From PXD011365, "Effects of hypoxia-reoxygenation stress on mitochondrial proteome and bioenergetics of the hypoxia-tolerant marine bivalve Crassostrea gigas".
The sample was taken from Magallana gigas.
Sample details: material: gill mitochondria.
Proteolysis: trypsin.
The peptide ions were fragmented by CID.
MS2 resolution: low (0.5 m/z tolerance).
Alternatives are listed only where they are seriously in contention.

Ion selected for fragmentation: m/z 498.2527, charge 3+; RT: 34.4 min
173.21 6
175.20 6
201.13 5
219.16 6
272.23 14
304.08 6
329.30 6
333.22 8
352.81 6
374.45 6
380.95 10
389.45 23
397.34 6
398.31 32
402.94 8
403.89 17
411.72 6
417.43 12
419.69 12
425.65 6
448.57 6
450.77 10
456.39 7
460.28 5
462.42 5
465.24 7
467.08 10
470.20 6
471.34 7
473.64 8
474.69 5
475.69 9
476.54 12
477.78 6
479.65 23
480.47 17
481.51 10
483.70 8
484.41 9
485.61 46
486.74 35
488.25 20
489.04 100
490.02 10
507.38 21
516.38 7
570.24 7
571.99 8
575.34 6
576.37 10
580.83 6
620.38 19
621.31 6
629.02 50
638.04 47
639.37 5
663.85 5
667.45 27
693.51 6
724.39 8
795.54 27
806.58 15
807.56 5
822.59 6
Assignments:
mz,ion
629.02,y12-H2O++
638.04,y12++
507.38,y10-H2O++
450.77,y9-H2O++
571.99,b11-H2O++ or y11-H2O++
516.38,y10++
219.16,b2+
175.20,y1+
575.34,b5+
201.13,b2-H2O+
Plausible peptides:
1. SMNEIEKGTGLSAR (very likely, 90%)
Explained intensity: 19% | Cleavages seen: 4 of 13 | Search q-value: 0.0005